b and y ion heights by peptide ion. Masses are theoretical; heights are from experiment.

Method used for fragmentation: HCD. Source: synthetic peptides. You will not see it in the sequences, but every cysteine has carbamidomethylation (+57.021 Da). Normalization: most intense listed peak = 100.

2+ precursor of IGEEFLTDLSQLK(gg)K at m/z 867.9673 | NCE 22
[1046.584,100] [y_8];
[717.425,51] [y_5];
[1159.668,49] [y_9];
[945.536,48] [y_7];
[689.350,47] [b_6];
[576.266,43] [b_5];
[811.425,40] [y_13++];
[830.509,34] [y_6];
[429.198,30] [b_4];
[389.251,28] [y_2];
[905.425,27] [b_8];
[1306.737,26] [y_10];
[147.113,24] [y_1];
[502.335,19] [y_3];
[630.393,19] [y_4];
[782.914,19] [y_12++];
[1018.509,16] [b_9];
[794.914,12] [b_13++];
[790.398,11] [b_7];
[1588.822,11] [b_13];
[1346.684,10] [b_12];
[300.155,9] [b_3];
[1233.600,8] [b_11];
[1105.541,6] [b_10];
[171.113,5] [b_2];
[1435.779,5] [y_11];
[653.872,4] [y_10++]

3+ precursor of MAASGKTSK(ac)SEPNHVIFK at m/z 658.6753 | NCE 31
[886.471,100] [y_16++];
[921.989,86] [y_17++];
[203.085,67] [b_2];
[854.488,64] [y_7];
[850.952,62] [y_15++];
[294.181,34] [y_2];
[407.265,28] [y_3];
[274.122,24] [b_3];
[427.748,24] [y_7++];
[807.436,24] [y_14++];
[147.113,22] [y_1];
[1070.563,20] [y_9];
[734.846,18] [b_14++];
[1428.748,16] [y_12];
[840.922,9] [b_16++];
[1327.700,9] [y_11];
[784.380,8] [b_15++];
[1240.668,7] [y_10];
[506.334,6] [y_4];
[714.878,6] [y_12++];
[914.457,5] [b_17++]

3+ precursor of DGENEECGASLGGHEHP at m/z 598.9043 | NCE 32
[633.274,100] [y_6];
[116.071,73] [y_1];
[561.243,61] [y_11++];
[833.390,54] [y_8];
[173.056,51] [b_2];
[481.228,32] [y_10++];
[746.358,32] [y_7];
[302.098,31] [b_3];
[625.765,28] [y_12++];
[961.449,27] [y_10];
[747.307,26] [y_14++];
[417.199,23] [y_8++];
[576.253,21] [y_5];
[253.130,17] [y_2];
[690.286,16] [y_13++];
[317.141,15] [y_6++];
[519.231,15] [y_4];
[904.427,15] [y_9];
[545.184,11] [b_5];
[1121.479,11] [y_11];
[373.683,10] [y_7++];
[382.172,10] [y_3];
[416.141,8] [b_4];
[891.279,6] [b_8];
[452.717,5] [y_9++]

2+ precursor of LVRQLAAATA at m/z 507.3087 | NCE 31
[823.515,100] [b_8];
[191.103,66] [y_2];
[752.478,63] [b_7];
[681.441,33] [b_6];
[462.785,15] [b_9++];
[376.742,13] [b_7++];
[610.404,11] [b_5];
[341.224,8] [b_6++];
[262.140,5] [y_3];
[412.261,5] [b_8++];
[497.319,5] [b_4];
[801.458,5] [y_8];
[369.261,4] [b_3];
[213.160,3] [b_2]

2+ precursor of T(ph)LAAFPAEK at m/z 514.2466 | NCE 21
[733.388,100] [y_7];
[662.351,63] [y_6];
[846.472,34] [y_8];
[591.314,29] [y_5];
[423.740,19] [y_8++];
[295.105,18] [b_2];
[444.245,17] [y_4];
[366.142,15] [b_3];
[367.198,5] [y_7++];
[147.113,3] [y_1];
[437.180,2] [b_4]

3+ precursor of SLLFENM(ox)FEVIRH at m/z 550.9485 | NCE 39
[201.123,100] [b_2];
[653.373,65] [y_5];
[156.077,63] [y_1];
[524.330,63] [y_4];
[800.441,62] [y_6];
[312.178,51] [y_2];
[425.262,46] [y_3];
[314.207,12] [b_3];
[1061.520,8] [y_8];
[531.263,7] [y_8++];
[947.477,7] [y_7];
[1190.562,7] [y_9];
[595.785,5] [y_9++];
[669.319,5] [y_10++];
[400.724,3] [y_6++]

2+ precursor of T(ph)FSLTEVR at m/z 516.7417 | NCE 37
[504.278,100] [y_4];
[274.187,46] [y_2];
[617.362,29] [y_5];
[704.394,29] [y_6];
[403.230,28] [y_3];
[175.119,27] [y_1];
[851.462,8] [y_7];
[329.090,2] [b_2]

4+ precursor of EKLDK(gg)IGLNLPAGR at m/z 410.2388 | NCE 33
[400.230,100] [y_4];
[303.178,30] [y_3];
[200.619,23] [y_4++];
[175.119,8] [y_1];
[232.140,6] [y_2];
[371.229,3] [b_3];
[513.314,3] [y_5];
[841.478,3] [b_6];
[898.499,3] [b_7];
[486.256,2] [b_4];
[627.357,2] [y_6];
[728.394,2] [b_5];
[1011.583,2] [b_8];
[258.145,1] [b_2]

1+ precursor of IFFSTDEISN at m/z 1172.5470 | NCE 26
[840.377,100] [b_7];
[953.461,39] [b_8];
[261.160,37] [b_2];
[711.335,32] [b_6];
[408.228,20] [b_3];
[495.260,11] [b_4];
[912.395,10] [y_8];
[1040.494,10] [b_9];
[765.326,8] [y_7];
[220.093,7] [y_2];
[596.308,6] [b_5];
[333.177,5] [y_3];
[678.294,4] [y_6]

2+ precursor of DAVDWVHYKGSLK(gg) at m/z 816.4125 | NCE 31
[946.510,100] [y_7];
[261.156,87] [y_1];
[809.452,49] [y_6];
[1045.579,42] [y_8];
[401.167,41] [b_4];
[187.071,37] [b_2];
[587.246,34] [b_5];
[646.388,31] [y_5];
[673.846,30] [y_10++];
[823.373,28] [b_7];
[374.240,25] [y_2];
[286.140,22] [b_3];
[1346.685,21] [y_10];
[616.333,20] [y_9++];
[686.338,20] [b_12++];
[518.293,19] [y_4];
[723.380,16] [y_11++];
[1371.669,16] [b_12];
[1231.658,15] [y_9];
[758.899,11] [y_12++];
[461.272,8] [y_3];
[473.759,7] [y_7++]

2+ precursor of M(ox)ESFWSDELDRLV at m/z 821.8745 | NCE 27
[946.484,100] [y_8];
[1132.563,79] [y_9];
[277.085,74] [b_2];
[1366.664,39] [y_11];
[364.117,38] [b_3];
[1279.632,38] [y_10];
[859.452,28] [y_7];
[706.793,24] [b_11++];
[387.271,18] [y_3];
[502.298,18] [y_4];
[744.425,18] [y_6];
[511.186,17] [b_4];
[697.265,16] [b_5];
[615.382,14] [y_5];
[763.335,12] [b_12++];
[231.170,4] [y_2];
[566.785,4] [y_9++];
[784.297,4] [b_6];
[899.324,3] [b_7];
[1495.706,3] [y_12];
[1028.367,2] [b_8];
[1141.451,2] [b_9];
[1412.579,2] [b_11];
[640.320,1] [y_10++]